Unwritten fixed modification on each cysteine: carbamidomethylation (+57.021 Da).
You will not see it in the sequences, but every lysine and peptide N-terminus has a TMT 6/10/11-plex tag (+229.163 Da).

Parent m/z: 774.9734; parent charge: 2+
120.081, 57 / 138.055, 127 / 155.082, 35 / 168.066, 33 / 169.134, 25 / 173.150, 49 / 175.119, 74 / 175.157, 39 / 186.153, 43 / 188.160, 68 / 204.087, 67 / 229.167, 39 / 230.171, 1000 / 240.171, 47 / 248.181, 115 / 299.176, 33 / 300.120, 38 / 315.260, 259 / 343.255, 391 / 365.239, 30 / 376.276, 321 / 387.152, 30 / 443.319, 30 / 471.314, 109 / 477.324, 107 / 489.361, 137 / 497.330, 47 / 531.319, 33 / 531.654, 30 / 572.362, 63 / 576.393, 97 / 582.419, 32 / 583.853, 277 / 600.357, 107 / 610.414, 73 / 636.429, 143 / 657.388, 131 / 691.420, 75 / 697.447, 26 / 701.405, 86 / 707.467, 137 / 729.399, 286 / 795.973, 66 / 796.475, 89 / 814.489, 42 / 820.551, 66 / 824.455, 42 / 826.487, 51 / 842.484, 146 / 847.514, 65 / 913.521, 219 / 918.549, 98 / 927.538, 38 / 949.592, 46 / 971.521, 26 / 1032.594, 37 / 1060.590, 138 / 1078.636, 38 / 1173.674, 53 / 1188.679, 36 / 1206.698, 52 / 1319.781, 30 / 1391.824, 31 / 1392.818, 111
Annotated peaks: 376.276 = y1 | 489.361 = y2 | 636.429 = y3 | 707.467 = y4 | 820.551 = y5 | 949.592 = y6 | 1078.636 = y7 | 1206.698 = y8 | 343.255 = b1 | 471.314 = b2 | 600.357 = b3 | 729.399 = b4 | 842.484 = b5 | 913.521 = b6 | 1060.590 = b7 | 1173.674 = b8 | 1188.679 = y8-H2O | 315.260 = a1 | 443.319 = a2 | 572.362 = a3 | 701.405 = a4 | 814.489 = a5 | 1032.594 = a7 | 387.152 = internal QEE | 120.081 = imm(F) | 230.171 = cleaved tag
Assignment: LQEEIAFLK
Confidence in the match: very high
Modified residues: only the fixed ones | Molecular formula: C67[13C]8H123N13[15N]2O19 | Theoretical neutral mass: 1547.9329 Da | Bond coverage: 8 of 8 | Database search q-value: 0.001 | Protein match: Vimentin (VIM, P08670) | Residues: 227-235 | Species: Homo sapiens | Observed mass: 1547.932 Da

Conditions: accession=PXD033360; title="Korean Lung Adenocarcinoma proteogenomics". The sample was taken from Homo sapiens. Digestion of the proteins employed trypsin. The instrument was Q Exactive, and the fragmentation method was HCD.